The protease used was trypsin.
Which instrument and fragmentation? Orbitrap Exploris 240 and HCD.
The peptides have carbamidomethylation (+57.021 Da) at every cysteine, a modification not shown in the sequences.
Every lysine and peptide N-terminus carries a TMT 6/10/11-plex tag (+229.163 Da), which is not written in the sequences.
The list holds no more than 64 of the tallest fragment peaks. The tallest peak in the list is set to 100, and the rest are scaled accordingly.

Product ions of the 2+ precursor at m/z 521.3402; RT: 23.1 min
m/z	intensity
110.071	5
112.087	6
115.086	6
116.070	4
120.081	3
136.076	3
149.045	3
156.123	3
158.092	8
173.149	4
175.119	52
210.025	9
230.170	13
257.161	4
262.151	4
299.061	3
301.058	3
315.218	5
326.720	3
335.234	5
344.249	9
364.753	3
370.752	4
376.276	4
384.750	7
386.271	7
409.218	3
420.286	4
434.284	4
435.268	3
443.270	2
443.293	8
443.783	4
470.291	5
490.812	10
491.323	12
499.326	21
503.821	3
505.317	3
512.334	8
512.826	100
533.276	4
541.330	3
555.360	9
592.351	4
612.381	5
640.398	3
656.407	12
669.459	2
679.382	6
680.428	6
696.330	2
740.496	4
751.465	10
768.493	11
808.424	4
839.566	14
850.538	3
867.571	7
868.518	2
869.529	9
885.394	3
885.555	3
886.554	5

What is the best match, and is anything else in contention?
RTPIAVR
Confidence: 95%

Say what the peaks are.
112.087 is Imm-R-NH3, 158.092 is y1-NH3, 175.119 is y1, 230.170 is intact tag, 257.161 is y2-NH3, 384.750 is b5(2+), 386.271 is b1, 434.284 is b6(2+), 470.291 is b2-NH3, 512.334 is prec-H2O(2+), 512.826 is prec-NH3(2+), 555.360 is y5, 656.407 is y6, 680.428 is b4-NH3, 740.496 is a5, 751.465 is b5-NH3, 768.493 is b5, 850.538 is b6-NH3

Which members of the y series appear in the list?
y1, y5 and y6.